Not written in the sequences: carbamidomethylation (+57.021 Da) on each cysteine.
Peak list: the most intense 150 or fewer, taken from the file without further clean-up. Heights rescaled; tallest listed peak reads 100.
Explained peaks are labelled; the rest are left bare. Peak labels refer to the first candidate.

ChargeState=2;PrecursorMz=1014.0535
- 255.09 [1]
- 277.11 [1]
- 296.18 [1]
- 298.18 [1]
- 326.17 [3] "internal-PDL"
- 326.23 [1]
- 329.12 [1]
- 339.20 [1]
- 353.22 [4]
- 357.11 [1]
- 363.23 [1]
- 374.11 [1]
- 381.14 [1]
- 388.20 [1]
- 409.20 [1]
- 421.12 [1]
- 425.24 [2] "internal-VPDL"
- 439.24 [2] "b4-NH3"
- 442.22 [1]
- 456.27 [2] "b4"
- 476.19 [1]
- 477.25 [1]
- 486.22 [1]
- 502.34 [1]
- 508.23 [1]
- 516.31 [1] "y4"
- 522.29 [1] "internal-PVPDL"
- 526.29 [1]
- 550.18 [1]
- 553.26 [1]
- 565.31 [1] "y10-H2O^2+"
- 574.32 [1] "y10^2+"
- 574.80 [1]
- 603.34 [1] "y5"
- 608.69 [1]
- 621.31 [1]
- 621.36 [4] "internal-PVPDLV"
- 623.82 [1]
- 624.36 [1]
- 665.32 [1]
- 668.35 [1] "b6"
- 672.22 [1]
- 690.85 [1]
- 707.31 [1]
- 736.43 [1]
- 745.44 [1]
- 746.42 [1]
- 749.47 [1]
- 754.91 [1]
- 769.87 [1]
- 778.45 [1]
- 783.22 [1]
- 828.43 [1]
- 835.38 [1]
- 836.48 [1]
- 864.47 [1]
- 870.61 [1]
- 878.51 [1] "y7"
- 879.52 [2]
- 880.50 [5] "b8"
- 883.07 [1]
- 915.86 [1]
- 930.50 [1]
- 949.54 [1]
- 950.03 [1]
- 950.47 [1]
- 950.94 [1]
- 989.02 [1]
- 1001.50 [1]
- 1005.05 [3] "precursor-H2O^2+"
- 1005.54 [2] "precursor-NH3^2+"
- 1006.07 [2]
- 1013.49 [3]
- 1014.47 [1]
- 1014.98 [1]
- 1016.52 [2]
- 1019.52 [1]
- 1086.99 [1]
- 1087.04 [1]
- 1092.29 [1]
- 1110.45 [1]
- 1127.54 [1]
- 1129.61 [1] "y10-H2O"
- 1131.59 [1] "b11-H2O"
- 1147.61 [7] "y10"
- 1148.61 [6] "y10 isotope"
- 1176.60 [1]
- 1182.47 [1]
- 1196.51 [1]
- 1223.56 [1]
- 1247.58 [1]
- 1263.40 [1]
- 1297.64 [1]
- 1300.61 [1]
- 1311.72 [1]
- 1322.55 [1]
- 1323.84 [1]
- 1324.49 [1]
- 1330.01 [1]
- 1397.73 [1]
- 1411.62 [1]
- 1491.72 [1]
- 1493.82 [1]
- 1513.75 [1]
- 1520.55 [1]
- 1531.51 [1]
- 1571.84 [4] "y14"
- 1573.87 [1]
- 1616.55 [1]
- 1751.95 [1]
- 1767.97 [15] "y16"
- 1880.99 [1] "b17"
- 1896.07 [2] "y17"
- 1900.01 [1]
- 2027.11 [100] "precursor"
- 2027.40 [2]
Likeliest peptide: MKPVPDLVPGN(deam)FKSQLQK (prob. 80%); alternatively something unlisted (prob. 20%)
Observed mass: 2026.092 Da

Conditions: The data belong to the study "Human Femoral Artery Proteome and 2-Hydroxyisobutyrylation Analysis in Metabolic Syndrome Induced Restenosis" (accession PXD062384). Organism: Homo sapiens. Peptides were produced with trypsin as the protease. Spectra from timsTOF Pro. Processing: isotope clusters collapsed and converted to charge 1; other peaks left as measured.